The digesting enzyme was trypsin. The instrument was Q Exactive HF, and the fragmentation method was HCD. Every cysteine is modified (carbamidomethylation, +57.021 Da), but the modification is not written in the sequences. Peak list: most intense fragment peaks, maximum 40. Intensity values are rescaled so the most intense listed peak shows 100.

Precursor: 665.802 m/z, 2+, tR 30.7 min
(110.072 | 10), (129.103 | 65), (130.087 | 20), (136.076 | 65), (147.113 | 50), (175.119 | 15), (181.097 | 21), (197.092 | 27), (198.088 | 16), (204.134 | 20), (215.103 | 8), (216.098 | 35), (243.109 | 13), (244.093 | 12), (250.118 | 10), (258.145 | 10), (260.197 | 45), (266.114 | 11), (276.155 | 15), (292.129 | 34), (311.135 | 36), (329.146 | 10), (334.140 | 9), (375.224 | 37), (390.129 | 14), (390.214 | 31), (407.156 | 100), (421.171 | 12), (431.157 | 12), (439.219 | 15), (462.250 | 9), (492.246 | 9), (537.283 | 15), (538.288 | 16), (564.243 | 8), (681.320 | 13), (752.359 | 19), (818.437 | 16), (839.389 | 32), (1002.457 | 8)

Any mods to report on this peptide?
Yep: acetylation on the N-terminus.

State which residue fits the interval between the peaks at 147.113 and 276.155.
A residue mass of 129.043, that of glutamate (E), matches the observed gap of 129.042.

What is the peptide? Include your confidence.
(ac)-ATNYSANQYEK
Confidence: 99%

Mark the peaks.
* 129.103 = y1-H2O
* 130.087 = y1-NH3
* 136.076 = imm. Y
* 147.113 = y1
* 197.092 = b2-H2O
* 215.103 = b2
* 258.145 = y2-H2O
* 276.155 = y2
* 311.135 = b3-H2O
* 329.146 = b3
* 421.171 = internal-QYE
* 439.219 = y3
* 681.320 = y5
* 752.359 = y6
* 839.389 = y7
* 1002.457 = y8

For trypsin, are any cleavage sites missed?
None.

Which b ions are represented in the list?
b2 and b3.

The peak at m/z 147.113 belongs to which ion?
At m/z 147.113: y1, corresponding to the last residue (K), charge 1+.